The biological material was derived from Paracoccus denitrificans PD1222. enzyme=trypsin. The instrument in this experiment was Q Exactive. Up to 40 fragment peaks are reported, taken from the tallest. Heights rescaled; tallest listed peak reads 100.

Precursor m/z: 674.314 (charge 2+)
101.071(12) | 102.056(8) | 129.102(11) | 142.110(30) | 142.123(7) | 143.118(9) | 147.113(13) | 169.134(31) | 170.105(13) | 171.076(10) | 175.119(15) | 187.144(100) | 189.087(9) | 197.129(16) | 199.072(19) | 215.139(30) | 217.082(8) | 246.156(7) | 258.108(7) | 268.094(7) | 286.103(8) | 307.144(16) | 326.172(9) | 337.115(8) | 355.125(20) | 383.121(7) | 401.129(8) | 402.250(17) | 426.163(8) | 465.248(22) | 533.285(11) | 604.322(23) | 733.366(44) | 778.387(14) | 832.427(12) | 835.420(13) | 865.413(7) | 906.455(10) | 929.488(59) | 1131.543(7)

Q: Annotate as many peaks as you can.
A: 175.119 -> y1; 246.156 -> y2; 402.250 -> y4; 533.285 -> y5; 604.322 -> y6; 733.366 -> y7; 832.427 -> y8; 929.488 -> y9; 465.248 -> y9++; 1131.543 -> y11; 217.082 -> b2; 199.072 -> b2-H2O; 286.103 -> b3-H2O; 401.129 -> b4-H2O; 102.056 -> a1; 189.087 -> a2; 169.134 -> int PV-CO; 197.129 -> int PV; 326.172 -> int PVE

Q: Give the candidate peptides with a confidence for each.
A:
  ESSDPVEAMGVAR (99%)